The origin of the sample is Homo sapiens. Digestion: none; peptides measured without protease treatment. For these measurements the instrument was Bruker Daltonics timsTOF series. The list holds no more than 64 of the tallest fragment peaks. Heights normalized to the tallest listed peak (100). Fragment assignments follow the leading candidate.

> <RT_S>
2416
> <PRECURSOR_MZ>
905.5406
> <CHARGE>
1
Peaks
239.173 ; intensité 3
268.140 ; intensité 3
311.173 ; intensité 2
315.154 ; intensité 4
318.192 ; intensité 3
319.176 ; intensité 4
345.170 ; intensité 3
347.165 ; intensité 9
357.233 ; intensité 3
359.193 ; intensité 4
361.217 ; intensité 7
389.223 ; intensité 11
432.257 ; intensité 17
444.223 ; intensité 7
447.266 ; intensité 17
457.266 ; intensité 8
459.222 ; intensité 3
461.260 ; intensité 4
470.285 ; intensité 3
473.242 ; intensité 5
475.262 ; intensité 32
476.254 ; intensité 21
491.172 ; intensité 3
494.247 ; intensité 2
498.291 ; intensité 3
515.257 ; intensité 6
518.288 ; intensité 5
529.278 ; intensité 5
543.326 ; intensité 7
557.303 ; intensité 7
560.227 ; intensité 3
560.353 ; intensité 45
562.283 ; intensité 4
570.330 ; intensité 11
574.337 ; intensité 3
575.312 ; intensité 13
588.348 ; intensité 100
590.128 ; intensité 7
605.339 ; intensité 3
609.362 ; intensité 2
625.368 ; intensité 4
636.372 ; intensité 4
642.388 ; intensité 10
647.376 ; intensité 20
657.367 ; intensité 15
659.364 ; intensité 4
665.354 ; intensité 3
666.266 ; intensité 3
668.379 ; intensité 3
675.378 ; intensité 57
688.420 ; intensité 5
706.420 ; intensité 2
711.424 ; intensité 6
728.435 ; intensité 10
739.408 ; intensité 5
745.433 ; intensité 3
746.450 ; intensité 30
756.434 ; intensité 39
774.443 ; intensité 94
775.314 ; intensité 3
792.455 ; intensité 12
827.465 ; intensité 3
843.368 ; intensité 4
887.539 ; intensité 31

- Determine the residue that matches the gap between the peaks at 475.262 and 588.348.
  Gap: 113.086 | Match: leucine or isoleucine (L/I) | Residue mass: 113.084

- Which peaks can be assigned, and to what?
  m/z 311.17: b4-NH3
m/z 347.17: internal-AAGF
m/z 447.27: a5
m/z 475.26: b5
m/z 560.35: a6
m/z 570.33: b6-H2O
m/z 588.35: b6
m/z 647.38: a7
m/z 657.37: b7-H2O
m/z 675.38: b7
m/z 706.42: y7
m/z 746.45: a8
m/z 756.43: b8-H2O
m/z 774.44: b8
m/z 887.54: precursor-H2O

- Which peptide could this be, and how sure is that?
    KAAGFISVL 0.99